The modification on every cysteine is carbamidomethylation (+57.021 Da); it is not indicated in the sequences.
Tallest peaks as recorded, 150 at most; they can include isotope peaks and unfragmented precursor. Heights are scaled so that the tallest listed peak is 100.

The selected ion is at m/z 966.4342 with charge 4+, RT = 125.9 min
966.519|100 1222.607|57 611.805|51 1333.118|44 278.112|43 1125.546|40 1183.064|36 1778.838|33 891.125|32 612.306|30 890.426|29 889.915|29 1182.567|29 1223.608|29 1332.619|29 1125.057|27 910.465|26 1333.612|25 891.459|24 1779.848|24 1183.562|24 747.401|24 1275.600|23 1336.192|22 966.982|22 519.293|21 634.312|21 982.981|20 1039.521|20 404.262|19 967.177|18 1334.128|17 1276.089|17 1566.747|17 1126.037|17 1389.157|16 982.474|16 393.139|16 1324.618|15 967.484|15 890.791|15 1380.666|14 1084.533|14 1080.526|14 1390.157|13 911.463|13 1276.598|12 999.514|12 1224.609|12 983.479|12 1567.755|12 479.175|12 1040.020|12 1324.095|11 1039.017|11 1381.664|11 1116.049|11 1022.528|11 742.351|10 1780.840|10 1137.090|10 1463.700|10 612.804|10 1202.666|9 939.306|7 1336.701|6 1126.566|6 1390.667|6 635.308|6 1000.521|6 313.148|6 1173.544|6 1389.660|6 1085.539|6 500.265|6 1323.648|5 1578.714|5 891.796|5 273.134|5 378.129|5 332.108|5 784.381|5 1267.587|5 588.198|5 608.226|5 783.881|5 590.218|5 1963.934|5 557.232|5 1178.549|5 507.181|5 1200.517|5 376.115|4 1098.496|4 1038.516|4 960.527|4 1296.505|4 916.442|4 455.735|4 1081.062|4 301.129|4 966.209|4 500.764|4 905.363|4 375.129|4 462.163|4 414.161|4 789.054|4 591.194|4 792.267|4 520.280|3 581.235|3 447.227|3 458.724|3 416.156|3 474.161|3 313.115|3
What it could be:
  NYDNTTDDFINWDGDIGKPDWGTPSQYIDDKTR (confidence 0.99)
Mods: none
Calculated mass: 3861.7031 Da
Error: +1.2 ppm
Intensity explained: 63%
Bond coverage: 22 of 32
Protein: Ferripyoverdine receptor (fpvA, P48632)
Precursor neutral mass: 3861.708 Da
Interpreted peaks: 404.262: y3, 519.293: y4, 634.312: y5, 747.401: y6, 910.465: y7, 455.735: y7 2+, 1038.516: y8, 1222.607: y10, 611.805: y10 2+, 1323.648: y11, 1380.666: y12, 1566.747: y13, 783.881: y13 2+, 1778.838: y15, 889.915: y15 2+, 1963.934: y17, 982.474: y17 2+, 1039.017: y18 2+, 1125.057: y20 2+, 1182.567: y21 2+, 1275.600: y22 2+, 1332.619: y23 2+, 1389.157: y24 2+, 278.112: b2, 393.139: b3, 507.181: b4, 608.226: b5, 447.227: y7-NH3 2+, 1116.049: y20-H2O 2+, 1173.544: y21-H2O 2+, 1324.095: y23-NH3 2+, 375.129: b3-H2O, 376.115: b3-NH3, 590.218: b5-H2O, 591.194: b5-NH3, 1296.505: b11-NH3, 273.134: int(NW-CO), 301.129: int(NW), 313.148: int(PSQ), 332.108: int(TDD), 378.129: int(DDF), 416.156: int(NWD), 474.161: int(WDGD), 479.175: int(TDDF), 557.232: int(PDWGT), 612.306: y10 2+ isotope, 612.804: y10 2+ 2nd isotope, 784.381: y13 2+ isotope, 911.463: y7 isotope, 982.981: y17 2+ isotope, 983.479: y17 2+ 2nd isotope, 1039.521: y18 2+ isotope, 1040.020: y18 2+ 2nd isotope, 1183.064: y21 2+ isotope, 1183.562: y21 2+ 2nd isotope, 1223.608: y10 isotope, 1224.609: y10 2nd isotope, 1333.118: y23 2+ isotope, 1333.612: y23 2+ 2nd isotope, 1381.664: y12 isotope, 1389.660: y24 2+ isotope, 1390.157: y24 2+ 2nd isotope, 1390.667: y24 2+ 3rd isotope, 1567.755: y13 isotope, 1779.848: y15 isotope, 1780.840: y15 2nd isotope

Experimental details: This sample is of Pseudomonas aeruginosa PAO1 origin. The sample: strain: PAO1; material: cell lysate; medium: iron-starvation medium. Proteolysis: trypsin. Note that the instrument was Q Exactive.